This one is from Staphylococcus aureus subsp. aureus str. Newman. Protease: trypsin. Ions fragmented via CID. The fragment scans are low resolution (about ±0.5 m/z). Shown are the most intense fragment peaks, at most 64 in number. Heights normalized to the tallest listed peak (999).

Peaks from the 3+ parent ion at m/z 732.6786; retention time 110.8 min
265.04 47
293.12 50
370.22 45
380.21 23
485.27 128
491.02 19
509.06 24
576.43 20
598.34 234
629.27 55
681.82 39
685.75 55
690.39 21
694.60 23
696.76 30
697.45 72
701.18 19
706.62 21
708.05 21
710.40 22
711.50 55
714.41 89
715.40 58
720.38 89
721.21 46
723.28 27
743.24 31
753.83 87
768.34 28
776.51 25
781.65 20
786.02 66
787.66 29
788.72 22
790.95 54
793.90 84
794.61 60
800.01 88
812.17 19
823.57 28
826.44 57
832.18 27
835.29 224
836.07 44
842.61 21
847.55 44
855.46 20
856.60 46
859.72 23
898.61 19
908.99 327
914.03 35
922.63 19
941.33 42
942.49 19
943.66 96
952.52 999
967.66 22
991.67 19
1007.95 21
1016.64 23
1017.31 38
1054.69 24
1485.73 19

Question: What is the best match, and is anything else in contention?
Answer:
* YESFYNSDK[+8.0142]LDDILDQGR[+10.0083]: secure, 99%

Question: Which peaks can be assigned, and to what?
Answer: 370.22 is y3; 485.27 is y4; 598.34 is y5; 711.50 is y6; 826.44 is y7; 941.33 is y8; 1054.69 is y9; 753.83 is y13++; 835.29 is y14++; 908.99 is y15++; 952.52 is y16++; 293.12 is b2; 380.21 is b3; 690.39 is b5; 685.75 is b11++; 1485.73 is b12; 743.24 is b12++; 800.01 is b13++; 856.60 is b14++; 914.03 is b15++; 943.66 is y16-H2O++; 1007.95 is y17-H2O++; 790.95 is b13-H2O++; 847.55 is b14-H2O++; 265.04 is a2; 942.49 is y8 isotope

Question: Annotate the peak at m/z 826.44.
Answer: Peak at m/z 826.44, assigned y7: the last 7 residues (DILDQGR), charge 1+.